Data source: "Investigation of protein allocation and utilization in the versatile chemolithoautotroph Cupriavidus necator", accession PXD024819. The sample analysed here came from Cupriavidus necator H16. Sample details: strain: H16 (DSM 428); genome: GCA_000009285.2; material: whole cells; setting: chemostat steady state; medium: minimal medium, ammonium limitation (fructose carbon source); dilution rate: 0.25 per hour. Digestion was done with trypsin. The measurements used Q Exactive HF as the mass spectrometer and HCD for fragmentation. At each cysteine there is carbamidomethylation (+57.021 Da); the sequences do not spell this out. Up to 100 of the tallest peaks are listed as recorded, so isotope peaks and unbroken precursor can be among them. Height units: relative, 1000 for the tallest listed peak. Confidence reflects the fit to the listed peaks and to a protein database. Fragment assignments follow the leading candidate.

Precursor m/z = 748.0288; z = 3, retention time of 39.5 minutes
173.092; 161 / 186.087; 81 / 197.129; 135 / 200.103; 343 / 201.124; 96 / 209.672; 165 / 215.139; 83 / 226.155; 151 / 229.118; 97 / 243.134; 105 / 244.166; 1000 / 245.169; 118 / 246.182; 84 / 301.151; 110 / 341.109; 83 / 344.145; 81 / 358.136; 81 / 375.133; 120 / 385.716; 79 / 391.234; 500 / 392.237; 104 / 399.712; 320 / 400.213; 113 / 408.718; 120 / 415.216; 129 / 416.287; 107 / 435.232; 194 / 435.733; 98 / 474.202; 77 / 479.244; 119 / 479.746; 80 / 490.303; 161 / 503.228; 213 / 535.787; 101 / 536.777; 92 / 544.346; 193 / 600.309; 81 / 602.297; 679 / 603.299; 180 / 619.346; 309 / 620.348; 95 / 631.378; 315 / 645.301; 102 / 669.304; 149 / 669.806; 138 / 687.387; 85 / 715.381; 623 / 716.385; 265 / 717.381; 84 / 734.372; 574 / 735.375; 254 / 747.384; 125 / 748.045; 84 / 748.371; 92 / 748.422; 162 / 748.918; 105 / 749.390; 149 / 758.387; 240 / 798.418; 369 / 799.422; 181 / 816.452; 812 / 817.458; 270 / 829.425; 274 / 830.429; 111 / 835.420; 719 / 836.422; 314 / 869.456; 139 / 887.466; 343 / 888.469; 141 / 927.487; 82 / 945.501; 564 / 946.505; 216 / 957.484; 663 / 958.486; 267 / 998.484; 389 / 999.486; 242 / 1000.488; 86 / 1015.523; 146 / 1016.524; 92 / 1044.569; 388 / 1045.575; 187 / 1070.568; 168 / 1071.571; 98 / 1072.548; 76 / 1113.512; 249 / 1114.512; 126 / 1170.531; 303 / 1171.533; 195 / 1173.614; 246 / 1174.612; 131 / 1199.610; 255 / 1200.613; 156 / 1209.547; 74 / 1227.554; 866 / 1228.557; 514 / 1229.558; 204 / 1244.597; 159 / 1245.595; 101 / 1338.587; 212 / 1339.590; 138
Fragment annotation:
ion	m/z
int(TA)	173.092
int(QG)	186.087
int(LT-H2O)	197.129
int(AQ)	200.103
int(EV-CO)	201.124
int(LT)	215.139
y2-H2O	226.155
int(EV)	229.118
y2	244.166
y2 isotope	245.169
int(TAQ)	301.151
int(N[Deamidated]EV)	344.145
int(QGGD)	358.136
int(CDV)	375.133
y3	391.234
y3 isotope	392.237
b7-H2O 2+	399.712
b7-H2O 2+ isotope	400.213
b7 2+	408.718
b8-H2O 2+	435.232
b8-H2O 2+ isotope	435.733
int(CDVV)	474.202
y4	490.303
b4	503.228
b10 2+	536.777
b5	602.297
b5 isotope	603.299
y5	619.346
y5 isotope	620.348
y12-H2O 2+	669.304
y12-H2O 2+ isotope	669.806
a6	687.387
b6	715.381
b6 isotope	716.385
y6	734.372
y6 isotope	735.375
b7-H2O	798.418
b7-H2O isotope	799.422
y7	835.420
y7 isotope	836.422
b8-H2O	869.456
b8	887.466
b8 isotope	888.469
y8	998.484
y8 isotope	999.486
y8 2nd isotope	1000.488
b9	1015.523
b9 isotope	1016.524
b10	1072.548
y9	1113.512
y9 isotope	1114.512
y10	1170.531
y10 isotope	1171.533
y11-H2O	1209.547
y11	1227.554
y11 isotope	1228.557
y11 2nd isotope	1229.558
b12	1244.597
b12 isotope	1245.595
y12-NH3	1338.587
y12-NH3 isotope	1339.590
Proposed sequence: KCDVVLTAQGGDYTN[Deamidated]EVFPK
Confidence: very strong
Lower-ranked matches: none
Mods: deamidation on N15
Elemental formula: C98H152N24O34S
Calculated monoisotopic mass: 2241.0623 Da
Error: +1.0 ppm
Intensity explained: 65%
Bond coverage: 15 of 19
From protein: Aspartate-semialdehyde dehydrogenase (asd, Q0K8H1)
Neutral mass: 2241.065 Da